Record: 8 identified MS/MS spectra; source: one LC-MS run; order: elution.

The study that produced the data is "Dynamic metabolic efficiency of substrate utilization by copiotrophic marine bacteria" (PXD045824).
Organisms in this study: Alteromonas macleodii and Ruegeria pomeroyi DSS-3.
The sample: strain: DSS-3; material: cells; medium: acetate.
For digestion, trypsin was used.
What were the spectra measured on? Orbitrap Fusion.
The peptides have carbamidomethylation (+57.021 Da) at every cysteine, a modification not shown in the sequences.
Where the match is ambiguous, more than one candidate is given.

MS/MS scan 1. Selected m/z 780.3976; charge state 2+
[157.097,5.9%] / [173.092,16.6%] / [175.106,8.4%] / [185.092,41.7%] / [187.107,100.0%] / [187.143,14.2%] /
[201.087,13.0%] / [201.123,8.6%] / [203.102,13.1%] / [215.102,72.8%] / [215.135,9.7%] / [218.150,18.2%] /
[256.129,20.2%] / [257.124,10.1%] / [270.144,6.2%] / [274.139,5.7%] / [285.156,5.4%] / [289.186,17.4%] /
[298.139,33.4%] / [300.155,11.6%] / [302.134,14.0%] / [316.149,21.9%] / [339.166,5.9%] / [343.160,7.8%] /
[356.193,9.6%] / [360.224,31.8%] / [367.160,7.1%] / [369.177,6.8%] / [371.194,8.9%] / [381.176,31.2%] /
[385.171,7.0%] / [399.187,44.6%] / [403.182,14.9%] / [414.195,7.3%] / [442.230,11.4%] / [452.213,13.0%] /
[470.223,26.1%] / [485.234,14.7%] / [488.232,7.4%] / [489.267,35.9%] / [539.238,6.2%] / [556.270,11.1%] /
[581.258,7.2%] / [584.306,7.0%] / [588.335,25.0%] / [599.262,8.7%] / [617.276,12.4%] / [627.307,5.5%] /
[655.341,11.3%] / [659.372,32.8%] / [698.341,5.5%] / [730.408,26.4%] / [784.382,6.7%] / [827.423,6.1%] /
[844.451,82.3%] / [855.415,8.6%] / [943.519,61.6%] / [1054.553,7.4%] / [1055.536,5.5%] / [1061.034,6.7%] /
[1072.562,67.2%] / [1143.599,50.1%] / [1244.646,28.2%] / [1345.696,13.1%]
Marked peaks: 218.150 is y2, 289.186 is y3, 360.224 is y4, 489.267 is y5, 588.335 is y6, 659.372 is y7, 730.408 is y8, 844.451 is y9, 943.519 is y10, 1072.562 is y11, 1143.599 is y12, 1244.646 is y13, 1345.696 is y14, 215.102 is b2, 316.149 is b3, 488.232 is b5, 617.276 is b6, 201.123 is y2-NH3, 827.423 is y9-NH3, 1054.553 is y11-H2O, 1055.536 is y11-NH3, 298.139 is b3-H2O, 399.187 is b4-H2O, 470.223 is b5-H2O, 599.262 is b6-H2O, 698.341 is b7-H2O, 187.107 is a2, 173.092 is internal TA, 175.106 is internal TT-CO, 185.092 is internal TT-H2O, 201.087 is internal AE, 203.102 is internal TT, 256.129 is internal TTA-H2O, 257.124 is internal NAA, 274.139 is internal TTA, 285.156 is internal VNA, 300.155 is internal AEV, 302.134 is internal TAE, 343.160 is internal EVN, 356.193 is internal VNAA, 371.194 is internal AAVE, 403.182 is internal TTAE, 414.195 is internal AEVN
Best candidate: DVTTAEVNAAVEAAAK (confidence 99%)
Mass error: -2.1 ppm
Intensity explained: 84%
From protein: Glyceraldehyde-3-phosphate dehydrogenase, type I (gap-3, Q5LRD1)
Measured neutral mass: 1558.781 Da
Residues the ladder does not order: D1-V2, A15-K16

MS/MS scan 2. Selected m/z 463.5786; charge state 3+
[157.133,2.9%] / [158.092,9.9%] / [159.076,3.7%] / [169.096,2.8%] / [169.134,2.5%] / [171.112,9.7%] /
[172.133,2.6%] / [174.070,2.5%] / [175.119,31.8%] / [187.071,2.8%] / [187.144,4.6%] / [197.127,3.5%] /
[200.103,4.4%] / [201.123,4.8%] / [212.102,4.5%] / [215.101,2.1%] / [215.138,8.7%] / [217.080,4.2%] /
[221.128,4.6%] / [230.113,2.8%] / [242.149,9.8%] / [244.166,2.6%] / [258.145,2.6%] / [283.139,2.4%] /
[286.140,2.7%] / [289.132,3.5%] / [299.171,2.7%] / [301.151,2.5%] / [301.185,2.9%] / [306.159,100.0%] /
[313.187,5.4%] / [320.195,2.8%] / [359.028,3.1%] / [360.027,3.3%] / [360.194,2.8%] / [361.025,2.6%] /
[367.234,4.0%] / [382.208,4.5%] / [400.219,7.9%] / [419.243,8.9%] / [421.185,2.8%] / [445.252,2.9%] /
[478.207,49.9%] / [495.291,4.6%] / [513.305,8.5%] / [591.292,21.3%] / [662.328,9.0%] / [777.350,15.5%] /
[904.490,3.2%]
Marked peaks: 175.119 is y1, 306.159 is y2, 421.185 is y3, 478.207 is y4, 591.292 is y5, 662.328 is y6, 777.350 is y7, 171.112 is b2, 299.171 is b3, 400.219 is b4, 513.305 is b5, 158.092 is y1-NH3, 289.132 is y2-NH3, 382.208 is b4-H2O, 495.291 is b5-H2O, 159.076 is internal DA-CO, 187.071 is internal DA, 187.144 is internal TL-CO, 197.127 is internal TL-H2O, 200.103 is internal AQ, 212.102 is internal QT-H2O, 215.101 is internal VD, 215.138 is internal TL, 230.113 is internal QT, 242.149 is internal ALG, 283.139 is internal AQT-H2O, 286.140 is internal VDA, 301.151 is internal AQT
Best candidate: VAQTLVDALGDMR (confidence 99%)
Mass error: +0.7 ppm
Intensity explained: 82%
From protein: Paraquat-inducible protein, putative (SPO1249, Q5LU11)
Measured neutral mass: 1387.714 Da
Residues the ladder does not order: V1-A2

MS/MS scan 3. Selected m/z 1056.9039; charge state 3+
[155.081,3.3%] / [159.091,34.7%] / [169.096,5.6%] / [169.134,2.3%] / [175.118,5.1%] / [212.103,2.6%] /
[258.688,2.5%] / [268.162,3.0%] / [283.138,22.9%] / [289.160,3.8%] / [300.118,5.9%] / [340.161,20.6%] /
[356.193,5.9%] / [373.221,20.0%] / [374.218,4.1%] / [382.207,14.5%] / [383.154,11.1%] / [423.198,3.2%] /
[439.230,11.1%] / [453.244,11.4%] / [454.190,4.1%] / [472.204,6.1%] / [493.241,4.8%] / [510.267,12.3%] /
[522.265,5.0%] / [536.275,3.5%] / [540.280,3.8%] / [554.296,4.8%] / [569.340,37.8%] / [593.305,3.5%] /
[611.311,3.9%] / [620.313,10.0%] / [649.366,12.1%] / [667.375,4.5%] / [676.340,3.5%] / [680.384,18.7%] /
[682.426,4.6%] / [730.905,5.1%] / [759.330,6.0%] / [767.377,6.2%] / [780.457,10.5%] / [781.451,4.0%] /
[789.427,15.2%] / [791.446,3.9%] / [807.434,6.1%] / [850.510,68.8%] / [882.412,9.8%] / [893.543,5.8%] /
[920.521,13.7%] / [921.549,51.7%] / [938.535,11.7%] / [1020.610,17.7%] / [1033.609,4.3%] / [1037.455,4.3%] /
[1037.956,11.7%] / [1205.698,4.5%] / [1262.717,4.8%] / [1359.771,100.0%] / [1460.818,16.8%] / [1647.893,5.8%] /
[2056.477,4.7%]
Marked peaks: 175.118 is y1, 373.221 is y3, 569.340 is y5, 682.426 is y6, 850.510 is y8, 921.549 is y9, 1020.610 is y10, 1205.698 is y12, 1262.717 is y13, 1359.771 is y14, 680.384 is y14²⁺, 1460.818 is y15, 730.905 is y15²⁺, 540.280 is b6, 611.311 is b7, 938.535 is b10, 356.193 is y3-NH3, 423.198 is b5-H2O, 522.265 is b6-H2O, 593.305 is b7-H2O, 807.434 is b9-H2O, 920.521 is b10-H2O, 1033.609 is b11-H2O, 155.081 is internal PG, 169.096 is internal AP, 212.103 is internal PGG, 268.162 is internal VAP, 283.138 is internal PGQ, 300.118 is internal PSD, 340.161 is internal PGGQ, 382.207 is internal PGQV, 439.230 is internal PGGQV, 453.244 is internal PGQVA, 472.204 is internal PSDTA, 510.267 is internal PGGQVA, 554.296 is internal PGQVAT, 159.091 is immonium W
Best candidate: SAPGQVATLILPSDTAWTPGGQVAPALPVPTR (confidence 90%)
Mass error: -2.5 ppm
Intensity explained: 79%
From protein: Thiamine pyrophosphate-binding domain protein (SPO2883, Q5LPG5)
Measured neutral mass: 3167.690 Da
Residues the ladder does not order: S1-V6, T8-I10, L11-W17, G21-Q22, P25-A26, P28-V29, P30-T31

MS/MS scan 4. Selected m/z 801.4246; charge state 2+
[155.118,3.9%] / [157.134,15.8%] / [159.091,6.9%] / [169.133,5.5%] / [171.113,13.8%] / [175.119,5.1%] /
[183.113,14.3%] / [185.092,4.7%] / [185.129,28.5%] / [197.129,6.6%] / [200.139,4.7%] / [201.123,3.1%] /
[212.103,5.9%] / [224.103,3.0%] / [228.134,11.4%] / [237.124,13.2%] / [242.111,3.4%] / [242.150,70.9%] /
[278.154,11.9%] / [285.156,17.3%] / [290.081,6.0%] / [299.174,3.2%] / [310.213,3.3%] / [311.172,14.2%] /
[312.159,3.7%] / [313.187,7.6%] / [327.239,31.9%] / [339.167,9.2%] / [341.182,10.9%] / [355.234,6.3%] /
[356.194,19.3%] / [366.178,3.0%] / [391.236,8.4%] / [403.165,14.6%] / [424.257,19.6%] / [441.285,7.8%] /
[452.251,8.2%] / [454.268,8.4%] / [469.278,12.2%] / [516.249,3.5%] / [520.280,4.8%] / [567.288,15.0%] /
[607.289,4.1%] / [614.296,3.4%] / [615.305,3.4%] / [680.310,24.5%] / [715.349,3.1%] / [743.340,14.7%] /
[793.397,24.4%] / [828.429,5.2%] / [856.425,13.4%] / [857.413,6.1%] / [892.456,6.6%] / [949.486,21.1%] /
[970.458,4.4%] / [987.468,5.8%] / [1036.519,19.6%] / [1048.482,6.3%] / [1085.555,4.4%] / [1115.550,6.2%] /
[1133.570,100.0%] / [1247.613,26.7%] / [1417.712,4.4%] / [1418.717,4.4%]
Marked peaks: 278.154 is y2, 391.236 is y3, 520.280 is y4, 680.310 is y5, 793.397 is y6, 892.456 is y7, 949.486 is y8, 1036.519 is y9, 1133.570 is y10, 567.288 is y10²⁺, 1247.613 is y11, 1417.712 is y13, 185.129 is b2, 242.150 is b3, 355.234 is b4, 469.278 is b5, 1115.550 is y10-H2O, 615.305 is y11-H2O²⁺, 452.251 is b5-NH3, 157.134 is a2, 327.239 is a4, 441.285 is a5, 171.113 is internal GL, 185.092 is internal PS, 200.139 is internal LN-CO, 212.103 is internal NP, 228.134 is internal LN, 285.156 is internal GLN, 290.081 is internal CE, 341.182 is internal PSGV, 356.194 is internal AGLN, 403.165 is internal ICE, 454.268 is internal PSGVI, 516.249 is internal ICEI, 614.296 is internal PSGVIC, 1418.717 is y13 isotope
Best candidate: LAGLNPSGVICEIMK (confidence 99%)
Mass error: +1.8 ppm
Intensity explained: 75%
From protein: 3,4-dihydroxy-2-butanone 4-phosphate synthase (ribB, Q5LSK6)
Measured neutral mass: 1600.835 Da
Residues the ladder does not order: L1-A2, M14-K15

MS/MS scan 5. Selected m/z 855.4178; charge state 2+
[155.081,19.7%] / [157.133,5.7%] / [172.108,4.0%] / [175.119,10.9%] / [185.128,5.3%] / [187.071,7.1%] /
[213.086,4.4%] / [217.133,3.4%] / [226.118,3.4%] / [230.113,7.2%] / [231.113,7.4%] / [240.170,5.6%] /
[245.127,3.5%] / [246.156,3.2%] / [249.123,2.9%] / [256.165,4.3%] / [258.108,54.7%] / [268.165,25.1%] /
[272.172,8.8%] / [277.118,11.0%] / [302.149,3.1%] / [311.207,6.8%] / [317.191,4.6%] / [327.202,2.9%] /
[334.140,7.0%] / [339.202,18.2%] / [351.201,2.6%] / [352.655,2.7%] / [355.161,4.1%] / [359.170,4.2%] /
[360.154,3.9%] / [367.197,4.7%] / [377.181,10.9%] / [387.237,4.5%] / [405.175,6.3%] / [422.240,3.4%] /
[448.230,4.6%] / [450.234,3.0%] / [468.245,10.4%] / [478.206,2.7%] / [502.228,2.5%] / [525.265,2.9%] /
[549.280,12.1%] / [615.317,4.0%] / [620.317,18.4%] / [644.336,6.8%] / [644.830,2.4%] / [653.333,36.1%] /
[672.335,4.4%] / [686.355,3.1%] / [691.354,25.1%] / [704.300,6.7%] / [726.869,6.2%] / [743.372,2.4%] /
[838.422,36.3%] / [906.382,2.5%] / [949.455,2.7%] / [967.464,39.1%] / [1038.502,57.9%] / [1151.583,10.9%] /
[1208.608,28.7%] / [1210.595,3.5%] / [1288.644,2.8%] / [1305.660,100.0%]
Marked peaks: 175.119 is y1, 246.156 is y2, 317.191 is y3, 448.230 is y4, 549.280 is y5, 620.317 is y6, 691.354 is y7, 838.422 is y8, 967.464 is y9, 1038.502 is y10, 1151.583 is y11, 1208.608 is y12, 1305.660 is y13, 653.333 is y13²⁺, 726.869 is y14²⁺, 258.108 is b3, 405.175 is b4, 502.228 is b5, 672.335 is b7, 743.372 is b8, 949.455 is y9-H2O, 1288.644 is y13-NH3, 230.113 is a3, 377.181 is a4, 644.336 is a7, 155.081 is internal PG, 157.133 is internal LA-CO, 185.128 is internal LA, 187.071 is internal GE, 217.133 is internal FP-CO, 245.127 is internal FP, 249.123 is internal EF-CO, 268.165 is internal PGL, 277.118 is internal EF, 302.149 is internal FPG, 334.140 is internal GEF, 339.202 is internal PGLA, 468.245 is internal PGLAE, 615.317 is internal PGLAEF
Best candidate: AGEFPGLAEFAATMAAR (confidence 90%)
Mass error: -1.9 ppm
Intensity explained: 86%
Measured neutral mass: 1708.821 Da
Residues the ladder does not order: A1-E3

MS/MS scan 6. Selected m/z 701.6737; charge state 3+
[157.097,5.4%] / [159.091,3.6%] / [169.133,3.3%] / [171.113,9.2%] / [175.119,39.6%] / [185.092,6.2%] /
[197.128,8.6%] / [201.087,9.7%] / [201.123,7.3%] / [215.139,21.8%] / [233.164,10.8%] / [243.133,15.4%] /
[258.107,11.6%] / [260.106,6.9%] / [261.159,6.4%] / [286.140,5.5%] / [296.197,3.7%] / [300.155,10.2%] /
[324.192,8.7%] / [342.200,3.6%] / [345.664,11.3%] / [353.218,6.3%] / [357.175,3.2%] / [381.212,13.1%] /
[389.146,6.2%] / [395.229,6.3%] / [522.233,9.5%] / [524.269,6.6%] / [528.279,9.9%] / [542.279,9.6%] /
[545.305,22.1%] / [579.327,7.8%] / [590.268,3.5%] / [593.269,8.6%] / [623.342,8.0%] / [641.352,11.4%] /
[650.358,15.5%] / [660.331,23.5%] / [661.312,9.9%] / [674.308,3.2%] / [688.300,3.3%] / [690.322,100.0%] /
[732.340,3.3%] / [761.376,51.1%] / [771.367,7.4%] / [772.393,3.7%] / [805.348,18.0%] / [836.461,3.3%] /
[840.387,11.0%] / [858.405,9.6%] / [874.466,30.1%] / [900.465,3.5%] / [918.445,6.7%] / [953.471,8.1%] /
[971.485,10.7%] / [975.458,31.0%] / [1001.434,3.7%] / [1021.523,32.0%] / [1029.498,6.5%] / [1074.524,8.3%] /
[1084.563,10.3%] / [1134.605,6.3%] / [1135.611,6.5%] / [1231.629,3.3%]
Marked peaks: 175.119 is y1, 522.233 is y4, 593.269 is y5, 690.322 is y6, 345.664 is y6²⁺, 805.348 is y7, 918.445 is y8, 975.458 is y9, 1074.524 is y10, 243.133 is b2, 342.200 is b3, 542.279 is b5, 641.352 is b6, 772.393 is b7, 900.465 is b8, 1029.498 is b9, 324.192 is b3-H2O, 395.229 is b4-H2O, 524.269 is b5-H2O, 623.342 is b6-H2O, 215.139 is a2, 157.097 is internal VG, 171.113 is internal VA, 201.087 is internal AE, 258.107 is internal QE, 260.106 is internal MQ, 286.140 is internal EVG, 300.155 is internal VAE, 357.175 is internal QEV, 389.146 is internal MQE
Best candidate: ELVAEVMQEVGLDPATMDR (confidence 99%)
Mass error: -1.5 ppm
Intensity explained: 53%
From protein: Oligopeptide/dipeptide uptake family ABC transporter, ATP-binding protein (yejF, Q5LMM9)
Measured neutral mass: 2101.999 Da
Residues the ladder does not order: E1-L2, A4-E5, T16-D18

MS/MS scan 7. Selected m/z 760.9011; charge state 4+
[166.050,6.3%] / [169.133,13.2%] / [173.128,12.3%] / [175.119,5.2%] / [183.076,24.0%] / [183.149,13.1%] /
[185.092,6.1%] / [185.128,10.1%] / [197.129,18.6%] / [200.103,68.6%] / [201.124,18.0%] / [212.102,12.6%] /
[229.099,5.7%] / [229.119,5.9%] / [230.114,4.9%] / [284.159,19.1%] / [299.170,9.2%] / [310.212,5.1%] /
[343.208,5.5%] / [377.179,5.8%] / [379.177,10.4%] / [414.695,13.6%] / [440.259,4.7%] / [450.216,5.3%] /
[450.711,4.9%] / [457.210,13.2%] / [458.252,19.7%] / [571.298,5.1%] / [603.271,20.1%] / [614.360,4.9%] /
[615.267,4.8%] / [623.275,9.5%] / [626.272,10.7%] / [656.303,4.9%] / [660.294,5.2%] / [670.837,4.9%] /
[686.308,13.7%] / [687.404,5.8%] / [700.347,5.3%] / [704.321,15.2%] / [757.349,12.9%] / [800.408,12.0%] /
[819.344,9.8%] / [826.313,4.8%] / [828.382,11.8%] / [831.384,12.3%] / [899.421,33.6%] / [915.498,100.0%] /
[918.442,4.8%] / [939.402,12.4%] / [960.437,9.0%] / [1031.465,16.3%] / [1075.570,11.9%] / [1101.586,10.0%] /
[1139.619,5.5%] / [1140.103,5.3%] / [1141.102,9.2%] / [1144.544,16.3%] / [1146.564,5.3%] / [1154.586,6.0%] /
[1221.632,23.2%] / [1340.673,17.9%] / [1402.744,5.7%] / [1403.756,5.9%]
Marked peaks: 440.259 is y4, 571.298 is y5, 700.347 is y6, 831.384 is y7, 960.437 is y8, 1031.465 is y9, 1144.544 is y10, 1340.673 is y12, 670.837 is y12²⁺, 1139.619 is y20²⁺, 200.103 is b2, 299.170 is b3, 183.076 is b2-NH3, 310.212 is internal PLV
Best candidate: AQVTTVYETLERPLVPVLAEMEMHGVK (confidence 90%)
Mass error: -0.7 ppm
Intensity explained: 25%
From protein: DNA polymerase I (polA, Q5LLS7)
Measured neutral mass: 3039.575 Da
Residues the ladder does not order: A1-Q2, T4-Y7, E8-V15, P16-V17, H24-K27

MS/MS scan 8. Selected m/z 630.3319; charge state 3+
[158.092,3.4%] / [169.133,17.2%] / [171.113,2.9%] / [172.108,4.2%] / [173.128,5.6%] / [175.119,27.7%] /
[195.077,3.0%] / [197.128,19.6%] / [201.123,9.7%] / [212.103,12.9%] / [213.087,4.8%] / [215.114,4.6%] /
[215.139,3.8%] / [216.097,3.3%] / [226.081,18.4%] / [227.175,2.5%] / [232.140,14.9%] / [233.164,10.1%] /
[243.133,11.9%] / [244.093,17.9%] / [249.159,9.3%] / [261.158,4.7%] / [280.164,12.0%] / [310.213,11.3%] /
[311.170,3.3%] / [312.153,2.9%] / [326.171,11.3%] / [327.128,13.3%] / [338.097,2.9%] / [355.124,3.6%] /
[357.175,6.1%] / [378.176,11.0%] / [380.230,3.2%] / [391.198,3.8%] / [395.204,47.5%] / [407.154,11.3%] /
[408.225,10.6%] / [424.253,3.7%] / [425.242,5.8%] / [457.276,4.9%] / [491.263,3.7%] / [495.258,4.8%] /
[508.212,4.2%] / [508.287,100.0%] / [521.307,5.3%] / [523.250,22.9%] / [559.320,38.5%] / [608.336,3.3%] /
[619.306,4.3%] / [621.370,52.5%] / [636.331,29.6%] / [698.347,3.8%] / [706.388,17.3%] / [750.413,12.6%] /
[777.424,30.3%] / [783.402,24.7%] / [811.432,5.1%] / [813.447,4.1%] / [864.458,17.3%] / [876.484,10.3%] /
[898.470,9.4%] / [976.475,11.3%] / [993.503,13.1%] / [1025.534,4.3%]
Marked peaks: 175.119 is y1, 232.140 is y2, 395.204 is y3, 508.287 is y4, 621.370 is y5, 750.413 is y6, 864.458 is y7, 993.503 is y8, 213.087 is b2, 327.128 is b3, 523.250 is b5, 636.331 is b6, 783.402 is b7, 1025.534 is b9, 158.092 is y1-NH3, 215.114 is y2-NH3, 378.176 is y3-NH3, 491.263 is y4-NH3, 976.475 is y8-NH3, 195.077 is b2-H2O, 407.154 is b4-NH3, 619.306 is b6-NH3, 495.258 is a5, 608.336 is a6, 169.133 is internal PV-CO, 197.128 is internal PV, 212.103 is internal PN, 215.139 is internal LE-CO, 216.097 is internal EN-CO, 226.081 is internal EN-H2O, 227.175 is internal IL, 233.164 is internal IF-CO, 243.133 is internal LE, 244.093 is internal EN, 261.158 is internal IF, 310.213 is internal PVI, 311.170 is internal NPV, 357.175 is internal LEN, 408.225 is internal PNPV, 424.253 is internal NPVI, 521.307 is internal PNPVI
Best candidate: DPNPVIFLENEILYGR (confidence 99%)
Mass error: +0.4 ppm
Intensity explained: 75%
From protein: Pyruvate dehydrogenase E1 component subunit beta (pdhB, Q5LR88)
Measured neutral mass: 1887.974 Da
Residues the ladder does not order: D1-P2, P4-V5
Likely co-fragmented peptide: LSPVEIMGALVAFPTVSR/3 at m/z 629.69, with 201.123 is b2, 559.320 is y5, 706.388 is y6, 777.424 is y7, 898.470 is b9